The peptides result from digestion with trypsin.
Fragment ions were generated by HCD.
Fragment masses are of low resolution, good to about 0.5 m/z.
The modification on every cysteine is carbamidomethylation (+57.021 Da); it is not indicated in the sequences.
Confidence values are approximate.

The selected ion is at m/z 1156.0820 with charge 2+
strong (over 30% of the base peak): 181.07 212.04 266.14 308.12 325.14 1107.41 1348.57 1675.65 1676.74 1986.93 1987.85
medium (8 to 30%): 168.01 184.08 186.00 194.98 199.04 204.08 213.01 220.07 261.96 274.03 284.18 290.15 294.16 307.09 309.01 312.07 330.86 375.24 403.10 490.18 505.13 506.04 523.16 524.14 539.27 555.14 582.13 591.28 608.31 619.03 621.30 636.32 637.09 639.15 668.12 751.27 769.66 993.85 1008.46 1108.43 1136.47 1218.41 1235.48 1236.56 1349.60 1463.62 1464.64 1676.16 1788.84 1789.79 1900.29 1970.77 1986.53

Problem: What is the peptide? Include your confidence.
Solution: NPLPTLPDDIQVQENFDLSR (99%)

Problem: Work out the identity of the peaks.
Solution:
184.08 a2+
194.98 b2-NH3+
212.04 b2+
261.96 y2+
307.09 b3-H2O+
308.12 b3-NH3+
325.14 b3+
375.24 y3+
490.18 y4+
505.13 b5-H2O+
523.16 b5+
608.31 a6+
636.32 b6+
751.27 y6+
993.85 y17++
1008.46 y8+
1107.41 y9+
1108.43 y9+ M+1
1235.48 y10+
1348.57 y11+
1349.60 y11+ M+1
1463.62 y12+
1464.64 y12+ M+1
1675.65 y14+
1788.84 y15+
1789.79 y15+ M+1
1986.93 y17+